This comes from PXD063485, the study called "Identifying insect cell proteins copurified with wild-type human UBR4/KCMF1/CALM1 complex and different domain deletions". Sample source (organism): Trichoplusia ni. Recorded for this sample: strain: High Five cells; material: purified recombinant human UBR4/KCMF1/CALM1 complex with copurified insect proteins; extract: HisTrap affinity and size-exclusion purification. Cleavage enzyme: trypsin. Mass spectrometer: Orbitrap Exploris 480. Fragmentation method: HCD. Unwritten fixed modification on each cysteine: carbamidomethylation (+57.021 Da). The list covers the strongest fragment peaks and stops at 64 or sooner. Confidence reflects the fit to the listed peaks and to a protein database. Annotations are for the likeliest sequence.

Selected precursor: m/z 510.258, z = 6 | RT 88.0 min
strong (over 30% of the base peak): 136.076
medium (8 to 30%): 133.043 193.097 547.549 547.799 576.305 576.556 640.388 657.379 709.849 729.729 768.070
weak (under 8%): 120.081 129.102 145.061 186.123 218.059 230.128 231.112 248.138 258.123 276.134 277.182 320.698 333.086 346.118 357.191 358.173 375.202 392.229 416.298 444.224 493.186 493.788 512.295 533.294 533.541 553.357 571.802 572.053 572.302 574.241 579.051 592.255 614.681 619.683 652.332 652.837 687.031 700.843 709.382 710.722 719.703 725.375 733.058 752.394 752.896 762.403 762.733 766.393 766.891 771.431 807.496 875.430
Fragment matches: 136.076 immonium Y | 547.799 y9-H2O^2 | 640.388 y5 | 133.043 immonium C(cam) | 768.070 y19^3 | 729.729 y18^3 | 657.379 y16^3 | 553.357 y4 | 375.202 b3 | 592.255 b5 | 276.134 b2 | 416.298 y3 | 710.722 y17^3 | 248.138 a2 | 277.182 y4^2 | 771.431 y6 | 218.059 CG internal | 619.683 y15^3 | 357.191 b3-H2O | 574.241 b5-H2O | 120.081 immonium F | 320.698 y5^2 | 258.123 b2-H2O | 333.086 DGC internal | 129.102 y1-H2O | 358.173 b3-NH3 | 444.224 GCIL internal
Top hit: QFVCGYDGCILRFATRNNLMSHIRK - secure, 99%
Modified residues: only the fixed ones | Elemental formula: C132H210N42O36S3 | Share of listed intensity explained: 57% | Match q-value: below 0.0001 | Source protein: GDNF-inducible zinc finger protein 1-like (LOC113495557, A0A7E5VP96) | Residues: 286-310 | Neutral mass: 3055.504 Da